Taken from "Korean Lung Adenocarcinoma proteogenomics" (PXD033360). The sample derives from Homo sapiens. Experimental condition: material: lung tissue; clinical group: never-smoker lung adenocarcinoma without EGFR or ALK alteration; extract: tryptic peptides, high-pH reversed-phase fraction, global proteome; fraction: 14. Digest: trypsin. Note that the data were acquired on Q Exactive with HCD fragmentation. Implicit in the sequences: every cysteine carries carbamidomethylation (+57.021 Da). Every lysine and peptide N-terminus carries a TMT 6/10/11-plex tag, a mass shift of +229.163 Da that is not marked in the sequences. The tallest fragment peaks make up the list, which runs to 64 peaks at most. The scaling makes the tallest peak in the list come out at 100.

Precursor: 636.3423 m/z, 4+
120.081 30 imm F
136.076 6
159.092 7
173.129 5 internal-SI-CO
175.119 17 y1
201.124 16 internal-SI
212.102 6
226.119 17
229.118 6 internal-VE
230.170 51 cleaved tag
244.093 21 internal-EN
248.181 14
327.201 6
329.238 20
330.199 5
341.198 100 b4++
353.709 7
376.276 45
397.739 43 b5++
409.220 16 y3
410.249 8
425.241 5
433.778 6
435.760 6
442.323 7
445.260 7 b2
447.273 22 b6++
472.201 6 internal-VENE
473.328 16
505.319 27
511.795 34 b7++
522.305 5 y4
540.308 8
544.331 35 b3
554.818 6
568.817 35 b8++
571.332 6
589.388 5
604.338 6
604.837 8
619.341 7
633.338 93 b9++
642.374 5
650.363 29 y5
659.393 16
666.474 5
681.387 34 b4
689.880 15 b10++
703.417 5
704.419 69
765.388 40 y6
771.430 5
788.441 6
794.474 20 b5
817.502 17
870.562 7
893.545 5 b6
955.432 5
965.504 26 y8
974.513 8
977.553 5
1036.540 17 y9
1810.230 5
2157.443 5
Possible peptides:
#1 QSVHIVENEIQASIDQIFSR (near certain, 99%)
Modified residues: only the fixed ones
Chemical formula: C108[13C]4H181N30[15N]O36
Error: +0.4 ppm
Matched intensity: 63%
Bond coverage: 16 of 19
Protein's organism: Homo sapiens
Measured neutral mass: 2541.340 Da
Residues whose order the peaks leave open: Q1-S2, S13-I14, F18-S19